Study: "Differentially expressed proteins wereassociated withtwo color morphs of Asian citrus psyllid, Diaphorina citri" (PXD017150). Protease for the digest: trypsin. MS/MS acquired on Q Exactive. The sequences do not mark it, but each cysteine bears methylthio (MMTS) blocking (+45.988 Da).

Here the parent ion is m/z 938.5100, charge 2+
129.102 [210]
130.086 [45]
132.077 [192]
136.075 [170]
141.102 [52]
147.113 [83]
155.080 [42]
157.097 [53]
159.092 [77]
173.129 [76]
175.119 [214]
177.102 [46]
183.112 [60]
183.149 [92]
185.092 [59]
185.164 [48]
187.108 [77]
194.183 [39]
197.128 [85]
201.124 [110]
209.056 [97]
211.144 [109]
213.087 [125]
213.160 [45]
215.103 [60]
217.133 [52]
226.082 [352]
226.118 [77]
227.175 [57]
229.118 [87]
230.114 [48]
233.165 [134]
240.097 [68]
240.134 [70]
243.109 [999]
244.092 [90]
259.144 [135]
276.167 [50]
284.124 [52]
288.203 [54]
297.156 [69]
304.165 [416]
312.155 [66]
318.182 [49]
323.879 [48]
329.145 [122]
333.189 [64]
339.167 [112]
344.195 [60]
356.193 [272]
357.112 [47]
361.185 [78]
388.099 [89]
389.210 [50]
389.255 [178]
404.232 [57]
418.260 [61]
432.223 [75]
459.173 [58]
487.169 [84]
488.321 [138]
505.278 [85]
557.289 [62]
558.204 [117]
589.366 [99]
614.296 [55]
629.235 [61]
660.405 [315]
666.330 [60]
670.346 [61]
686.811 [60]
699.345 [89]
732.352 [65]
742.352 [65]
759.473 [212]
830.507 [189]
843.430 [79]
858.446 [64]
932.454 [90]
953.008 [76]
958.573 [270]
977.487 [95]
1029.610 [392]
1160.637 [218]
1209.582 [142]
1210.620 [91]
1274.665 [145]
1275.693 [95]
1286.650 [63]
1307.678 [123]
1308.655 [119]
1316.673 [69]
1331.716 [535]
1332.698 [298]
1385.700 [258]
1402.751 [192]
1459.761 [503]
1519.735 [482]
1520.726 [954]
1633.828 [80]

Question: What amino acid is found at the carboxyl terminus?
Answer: R, arginine.

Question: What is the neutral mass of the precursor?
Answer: Result 1875.005 Da; calc: (m/z − 1.00728) × 2.

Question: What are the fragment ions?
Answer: 175.119 [y1+] | 288.203 [y2+] | 488.321 [y4+] | 589.366 [y5+] | 660.405 [y6+] | 759.473 [y7+] | 830.507 [y8+] | 958.573 [y9+] | 1029.610 [y10+] | 1160.637 [y11+] | 1331.716 [y13+] | 1402.751 [y14+] | 1459.761 [y15+] | 157.097 [b2+] | 304.165 [b3+] | 1385.700 [y14-NH3+] | 699.345 [b8-NH3+] | 129.102 [a2+] | 276.167 [a3+] | 243.109 [internal AGN] | 318.182 [internal GFI]

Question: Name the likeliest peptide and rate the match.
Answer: VGFIGAGNMAQAVATSLIR [near certain]

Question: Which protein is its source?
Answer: Pyrroline-5-carboxylate reductase (LOC103505866, A0A1S3CV63), residues 66 to 84.

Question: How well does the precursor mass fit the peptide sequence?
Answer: Calculated m/z 938.5091 implies an error of +1.0 ppm.

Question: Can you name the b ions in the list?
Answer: b2 and b3.

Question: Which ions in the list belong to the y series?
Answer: y1, y2, y4, y5, y6, y7, y8, y9, y10, y11, y13, y14 and y15.